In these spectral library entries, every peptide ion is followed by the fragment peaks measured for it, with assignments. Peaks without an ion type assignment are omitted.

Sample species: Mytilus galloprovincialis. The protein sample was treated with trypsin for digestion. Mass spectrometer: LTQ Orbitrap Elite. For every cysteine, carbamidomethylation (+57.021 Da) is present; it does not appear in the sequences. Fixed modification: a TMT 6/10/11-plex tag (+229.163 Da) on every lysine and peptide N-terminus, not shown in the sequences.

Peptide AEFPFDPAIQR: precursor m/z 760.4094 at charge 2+
120.081	3	F immonium
169.097	6	internal-PA
175.119	9	y1+
230.170	15	tag ion
242.150	2	internal-IQ
273.213	5	a1+
282.182	4	internal-PAI
284.124	2	internal-DPA
286.152	3	y2-NH3+
301.207	5	b1+
360.156	5	internal-PFD
402.255	8	a2+
410.242	3	internal-PAIQ
430.250	22	b2+
549.325	6	a3+
567.323	6	y5-NH3+
577.318	20	b3+
584.352	100	y5+
821.438	5	b5+
936.468	28	b6+
943.497	5	y8+
1090.565	4	y9+
Match probability: 0.99

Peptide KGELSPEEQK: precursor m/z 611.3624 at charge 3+
230.170	100	tag ion
376.274	32	y1+
387.251	7	b3++
487.305	5	b5++
504.334	20	y2+
615.366	6	y3-H2O+
633.376	21	y3+
762.417	29	y4+
773.489	15	b3+
859.470	69	y5+
886.565	10	b4+
946.496	21	y6+
955.592	8	b5-H2O+
973.599	19	b5+
1227.635	7	y9-H2O+
Match probability: 0.99

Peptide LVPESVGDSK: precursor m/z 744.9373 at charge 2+
199.108	4	internal-PE-CO
227.103	5	internal-PE
230.170	94	tag ion
296.124	2	internal-PES-H2O
314.136	5	internal-PES
315.260	42	a1+
343.254	93	b1+
376.276	10	y1+
414.329	21	a2+
442.323	59	b2+
463.308	37	y2+
560.321	1	y3-H2O+
578.334	5	y3+
585.255	4	internal-PESVGD
635.357	27	y4+
668.415	5	b4+
727.454	2	a5+
734.424	11	y5+
755.450	7	b5+
821.458	20	y6+
854.516	1	b6+
950.497	8	y7+
1026.560	10	b8+
1029.541	7	y8-H2O+
1047.552	100	y8+
1146.621	15	y9+
1488.860	7	p+
Match probability: 0.99

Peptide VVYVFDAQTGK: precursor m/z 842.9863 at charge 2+
120.081	12	F immonium
136.076	5	Y immonium
230.170	100	tag ion
329.239	37	b1+
376.276	12	y1+
400.312	10	a2+
428.307	23	b2+
433.298	12	y2+
534.346	12	y3+
591.370	27	b3+
690.438	22	b4+
733.443	26	y5+
952.537	32	b6+
995.532	17	y7+
1094.599	16	y8+
1151.618	10	b8+
1356.722	13	y10+
Match probability: 0.99

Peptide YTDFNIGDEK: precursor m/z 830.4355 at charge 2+
120.081	10	F immonium
230.170	100	tag ion
365.239	29	a1+
376.276	18	y1+
393.234	19	b1+
505.319	28	y2+
609.307	74	b3+
677.367	27	y4+
728.386	17	a4+
756.372	17	b4+
870.421	52	b5+
904.490	15	y6+
983.505	13	b6+
1155.553	35	b8+
1267.629	25	y9+
Match probability: 0.99